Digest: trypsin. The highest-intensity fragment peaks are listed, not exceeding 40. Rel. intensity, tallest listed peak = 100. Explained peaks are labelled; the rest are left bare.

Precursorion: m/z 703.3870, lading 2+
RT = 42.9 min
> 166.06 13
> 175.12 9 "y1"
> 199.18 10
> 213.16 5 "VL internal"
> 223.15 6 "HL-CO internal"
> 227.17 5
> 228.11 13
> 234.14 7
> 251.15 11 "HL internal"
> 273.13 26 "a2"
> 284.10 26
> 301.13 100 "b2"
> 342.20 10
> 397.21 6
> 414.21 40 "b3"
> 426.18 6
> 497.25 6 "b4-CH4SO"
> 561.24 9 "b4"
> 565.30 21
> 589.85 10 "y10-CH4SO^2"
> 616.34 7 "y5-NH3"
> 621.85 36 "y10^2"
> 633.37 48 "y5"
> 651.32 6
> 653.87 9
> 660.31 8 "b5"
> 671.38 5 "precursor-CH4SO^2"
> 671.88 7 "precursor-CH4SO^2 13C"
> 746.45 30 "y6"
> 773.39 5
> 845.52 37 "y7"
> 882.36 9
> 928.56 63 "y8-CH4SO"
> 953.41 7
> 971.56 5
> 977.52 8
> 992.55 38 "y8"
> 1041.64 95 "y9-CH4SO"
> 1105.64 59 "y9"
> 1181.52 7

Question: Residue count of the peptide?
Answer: The peptide has 11 residues.

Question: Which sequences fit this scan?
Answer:
* YHLM(ox)VLPTFLR [99%]

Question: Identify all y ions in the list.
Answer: y1, y5, y6, y7, y8, y9 and y10.

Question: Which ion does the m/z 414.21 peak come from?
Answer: m/z 414.21, ion b3, the first 3 residues (YHL), charge 1+.

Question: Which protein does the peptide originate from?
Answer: Probable alpha,alpha-trehalose-phosphate synthase [UDP-forming] 10 (TPS10, O80738), residues 207 to 217; number of other genes with the same peptide: 14.

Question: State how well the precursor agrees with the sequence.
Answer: We calculate m/z 703.3867, so the error is +0.5 ppm.